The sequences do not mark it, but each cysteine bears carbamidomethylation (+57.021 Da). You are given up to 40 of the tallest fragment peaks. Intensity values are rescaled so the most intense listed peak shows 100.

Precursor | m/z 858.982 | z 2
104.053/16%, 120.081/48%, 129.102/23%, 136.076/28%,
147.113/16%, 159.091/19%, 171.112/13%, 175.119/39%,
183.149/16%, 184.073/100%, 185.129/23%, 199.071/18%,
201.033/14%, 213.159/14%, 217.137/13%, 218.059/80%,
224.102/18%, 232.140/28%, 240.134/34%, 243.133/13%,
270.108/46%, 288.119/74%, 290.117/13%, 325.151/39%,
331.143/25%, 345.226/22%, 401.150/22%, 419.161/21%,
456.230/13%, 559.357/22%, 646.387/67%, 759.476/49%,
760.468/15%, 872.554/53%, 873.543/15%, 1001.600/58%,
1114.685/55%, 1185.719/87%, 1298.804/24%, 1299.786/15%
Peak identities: [(104.053, "M immonium"), (171.112, "internal-LG"), (175.119, "y1"), (185.129, "internal-IA"), (199.071, "b2-H2O"), (232.140, "y2"), (243.133, "internal-LE"), (270.108, "b3-H2O"), (288.119, "b3"), (290.117, "internal-SAM"), (345.226, "y3"), (401.150, "b4-H2O"), (419.161, "b4"), (559.357, "y5"), (646.387, "y6"), (759.476, "y7"), (872.554, "y8"), (1001.600, "y9"), (1114.685, "y10"), (1185.719, "y11"), (1298.804, "y12")]
Best candidate: ESAMIALELLSTILGR
How sure: 99%
Lower-ranked matches: none
Modified residues: none; Chemical formula: C75H133N19O24S; Monoisotopic mass: 1715.9492 Da; Explained intensity: 58%; Bond coverage: 12 of 15; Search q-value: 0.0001; From protein: eIF-2-alpha kinase activator GCN1 (NCU05803, Q7S5P0); Precursor neutral mass: 1715.949 Da; Stretches of unproven order: E1-A3, T12-I13

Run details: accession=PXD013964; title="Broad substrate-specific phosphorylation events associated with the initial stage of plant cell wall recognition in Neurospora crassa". This sample is of Neurospora crassa origin. Sample details: strain: FGSC 2489; genotype: wild type; medium: Vogel's salts, pre-grown on 2% sucrose; treatment: glucomannodextrins; dose: 2 mM; time: 2 minute. Peptides were generated by digestion with trypsin. The mass spectrometer was Q Exactive.